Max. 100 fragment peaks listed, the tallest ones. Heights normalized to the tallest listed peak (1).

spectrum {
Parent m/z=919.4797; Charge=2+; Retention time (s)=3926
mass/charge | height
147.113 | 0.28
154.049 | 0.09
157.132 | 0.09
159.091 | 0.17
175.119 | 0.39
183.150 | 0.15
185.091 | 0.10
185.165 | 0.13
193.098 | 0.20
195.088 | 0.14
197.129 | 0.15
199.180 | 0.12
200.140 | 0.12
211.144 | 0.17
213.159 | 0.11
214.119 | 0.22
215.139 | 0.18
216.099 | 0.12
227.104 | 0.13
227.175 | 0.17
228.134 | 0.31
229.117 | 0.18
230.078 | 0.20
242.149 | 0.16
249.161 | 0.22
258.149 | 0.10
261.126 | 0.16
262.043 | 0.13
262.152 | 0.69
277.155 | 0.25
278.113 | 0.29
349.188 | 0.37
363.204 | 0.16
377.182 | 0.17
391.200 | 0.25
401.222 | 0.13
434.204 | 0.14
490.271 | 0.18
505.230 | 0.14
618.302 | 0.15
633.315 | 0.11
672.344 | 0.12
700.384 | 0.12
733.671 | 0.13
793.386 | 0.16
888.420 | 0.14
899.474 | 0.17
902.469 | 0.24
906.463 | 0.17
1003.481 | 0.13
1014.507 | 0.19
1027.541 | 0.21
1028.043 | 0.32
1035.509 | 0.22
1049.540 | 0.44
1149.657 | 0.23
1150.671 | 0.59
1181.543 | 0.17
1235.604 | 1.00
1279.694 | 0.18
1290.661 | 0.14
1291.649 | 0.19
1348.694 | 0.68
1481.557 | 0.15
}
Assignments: 175.119 (y1); 262.152 (y2); 434.204 (y4); 505.230 (y5); 902.469 (y9); 1049.540 (y10); 1235.604 (y12); 618.302 (y12^2); 1348.694 (y13); 214.119 (b3); 377.182 (b4); 490.271 (b5); 349.188 (a4); 242.149 (int(IAG)); 278.113 (int(GGY)); 391.200 (int(GGYI))
Best candidate: VGGYILGEFGNLIAGDSR
Confidence: 99%
PTMs: none | Precursor error: +4.3 ppm | Intensity explained: 40% | Backbone bonds with an ion: 10 of 17 | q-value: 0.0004 | Observed mass: 1836.945 Da

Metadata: Digestion of the proteins employed trypsin. What were the spectra measured on? Orbitrap Fusion Lumos.